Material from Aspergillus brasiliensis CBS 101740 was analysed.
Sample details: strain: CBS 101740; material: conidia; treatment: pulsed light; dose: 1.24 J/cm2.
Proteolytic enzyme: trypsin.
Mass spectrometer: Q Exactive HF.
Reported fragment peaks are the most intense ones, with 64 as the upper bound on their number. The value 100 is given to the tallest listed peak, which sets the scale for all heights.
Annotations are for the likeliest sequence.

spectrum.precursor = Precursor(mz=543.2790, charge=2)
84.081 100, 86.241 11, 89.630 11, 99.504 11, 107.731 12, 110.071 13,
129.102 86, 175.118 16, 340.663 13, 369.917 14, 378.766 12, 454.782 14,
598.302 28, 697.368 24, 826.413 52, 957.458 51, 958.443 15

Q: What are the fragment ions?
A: 84.081 (K-NH3 immonium), 110.071 (H immonium), 175.118 (y(1)), 598.302 (y(5)), 697.368 (y(6)), 826.413 (y(7)), 957.458 (y(8))

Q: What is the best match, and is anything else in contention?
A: KMEVSQHAR
Chance of being right: 99%

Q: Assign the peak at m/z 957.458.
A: m/z 957.458 represents y(8), namely the last 8 residues (MEVSQHAR), charge 1+.

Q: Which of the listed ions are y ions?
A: y1, y5, y6, y7 and y8.

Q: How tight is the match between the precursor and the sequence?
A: Compared with the calculated m/z (543.2797), the error amounts to -1.2 ppm.